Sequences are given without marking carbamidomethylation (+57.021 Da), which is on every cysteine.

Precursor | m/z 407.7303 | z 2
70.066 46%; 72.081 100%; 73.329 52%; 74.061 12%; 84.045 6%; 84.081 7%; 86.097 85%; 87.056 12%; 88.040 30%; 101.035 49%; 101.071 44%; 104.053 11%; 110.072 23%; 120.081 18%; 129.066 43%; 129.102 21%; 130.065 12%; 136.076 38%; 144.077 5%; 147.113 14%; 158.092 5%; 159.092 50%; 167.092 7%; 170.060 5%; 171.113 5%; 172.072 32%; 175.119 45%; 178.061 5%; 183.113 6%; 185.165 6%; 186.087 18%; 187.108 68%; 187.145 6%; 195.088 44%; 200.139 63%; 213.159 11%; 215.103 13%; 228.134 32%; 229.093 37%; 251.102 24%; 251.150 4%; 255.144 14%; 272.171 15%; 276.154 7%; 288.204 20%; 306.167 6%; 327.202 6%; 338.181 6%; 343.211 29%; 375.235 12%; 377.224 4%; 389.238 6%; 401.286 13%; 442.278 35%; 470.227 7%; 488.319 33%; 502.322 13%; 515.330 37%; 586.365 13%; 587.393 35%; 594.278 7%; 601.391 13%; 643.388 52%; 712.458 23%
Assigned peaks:
y(1): 175.12
y(2): 288.20
y(3): 401.29
y(4): 515.33
y(5): 586.37
y(6): 643.39
b(1): 101.04
b(2): 172.07
b(3): 229.09
y(1)-NH3: 158.09
a(2): 144.08
imm. L/I: 86.10
imm. N: 87.06
Suggested sequence: [Carbamyl]-GAGANILR, probable
Modifications: carbamylation on the N-terminus; Chemical formula: C33H59N13O11; Theoretical neutral mass: 813.4457 Da; Precursor error: +0.4 ppm; Explained intensity: 27%; Bonds covered: 7 of 7; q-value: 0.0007

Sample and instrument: The sample under study is from Nematostella vectensis. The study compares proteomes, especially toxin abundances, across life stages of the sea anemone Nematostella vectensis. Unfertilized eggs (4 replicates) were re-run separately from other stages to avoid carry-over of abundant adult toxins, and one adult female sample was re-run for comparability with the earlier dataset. The peptides come from proteins digested with trypsin. What were the spectra measured on? Q Exactive. Processing: isotope clusters collapsed and converted to charge 1; other peaks left as measured.